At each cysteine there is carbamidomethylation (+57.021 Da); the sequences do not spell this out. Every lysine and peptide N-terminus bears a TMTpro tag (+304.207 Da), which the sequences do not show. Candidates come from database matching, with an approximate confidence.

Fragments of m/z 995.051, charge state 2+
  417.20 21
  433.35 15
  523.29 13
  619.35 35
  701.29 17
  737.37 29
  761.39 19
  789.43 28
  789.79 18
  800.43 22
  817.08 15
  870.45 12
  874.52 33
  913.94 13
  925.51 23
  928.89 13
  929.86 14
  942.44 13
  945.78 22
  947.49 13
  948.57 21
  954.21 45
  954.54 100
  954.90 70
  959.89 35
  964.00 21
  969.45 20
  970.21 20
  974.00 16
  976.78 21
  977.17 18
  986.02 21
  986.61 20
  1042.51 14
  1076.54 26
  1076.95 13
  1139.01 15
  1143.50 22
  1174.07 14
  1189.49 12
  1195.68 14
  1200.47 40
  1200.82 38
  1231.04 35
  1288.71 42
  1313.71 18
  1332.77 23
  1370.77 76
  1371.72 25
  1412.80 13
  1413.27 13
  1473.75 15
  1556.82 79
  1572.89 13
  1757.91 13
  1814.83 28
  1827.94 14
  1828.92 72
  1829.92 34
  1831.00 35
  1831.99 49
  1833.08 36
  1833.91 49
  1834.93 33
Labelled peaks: y3+ 417.20, b1+ 433.35, b3+ 619.35, y6+ 701.29, a5+ 761.39, b5+ 789.43, y7+ 800.43, b7+ 947.49, parent-H2O++ 986.02, y9+ 1042.51, b8+ 1076.54, y10+ 1143.50, b9+ 1189.49, y11+ 1200.47, b10+ 1288.71, y12+ 1313.71, y13+ 1370.77, y13+ M+1 1371.72, b12+ 1473.75, y15+ 1556.82, b13+ 1572.89, b15+ 1814.83
Sequence: QGEGLGTELVNAVLER
Reliability: 99%
Modified residues: only the fixed ones
Chemical formula: C79[13C]7H146N22[15N]2O29
Matched intensity: 35%
Backbone bonds with an ion: 12 of 15
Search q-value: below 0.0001
Protein: Acetyltransferase (KY5_5381, A0A291QFA8)
Residues: 132-147
Species: Streptomyces formicae

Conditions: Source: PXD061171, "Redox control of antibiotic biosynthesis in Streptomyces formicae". Species of origin: Streptomyces formicae. Conditions of this sample: material: whole-cell biomass; medium: SFM agar; time: 5 days growth. Cleaved with trypsin. The instrument was Orbitrap Eclipse, and the fragmentation method was CID. Low-resolution MS/MS; allow 0.5 m/z on fragment masses.